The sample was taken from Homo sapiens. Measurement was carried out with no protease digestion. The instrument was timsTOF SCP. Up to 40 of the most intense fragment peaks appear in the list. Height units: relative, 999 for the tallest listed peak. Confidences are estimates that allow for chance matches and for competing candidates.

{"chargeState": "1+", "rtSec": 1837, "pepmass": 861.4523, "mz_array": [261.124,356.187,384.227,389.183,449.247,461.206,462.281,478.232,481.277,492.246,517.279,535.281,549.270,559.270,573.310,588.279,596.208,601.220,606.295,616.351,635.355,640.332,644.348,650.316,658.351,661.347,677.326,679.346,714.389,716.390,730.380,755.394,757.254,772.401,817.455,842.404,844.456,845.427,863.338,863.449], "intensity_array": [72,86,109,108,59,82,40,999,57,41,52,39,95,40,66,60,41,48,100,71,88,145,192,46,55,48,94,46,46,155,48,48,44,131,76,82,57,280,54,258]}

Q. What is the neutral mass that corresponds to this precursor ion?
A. That works out to 860.445 Da: (m/z − 1.00728) × 1.

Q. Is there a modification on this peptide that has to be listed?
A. None to report.

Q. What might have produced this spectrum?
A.
1. ALAGAPYQA - 99%

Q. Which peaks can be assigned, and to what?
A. y4 (478.232) | y5 +A (549.270) | y6 +G (606.295) | y7 +A (677.326) | b5 (384.227) | b6 +P (481.277) | b7 +Y (644.348) | b8 +Q (772.401) | y4-NH3 (461.206) | b8-NH3 (755.394) | a7 (616.351) | internal PY (261.124) | internal PYQ (389.183)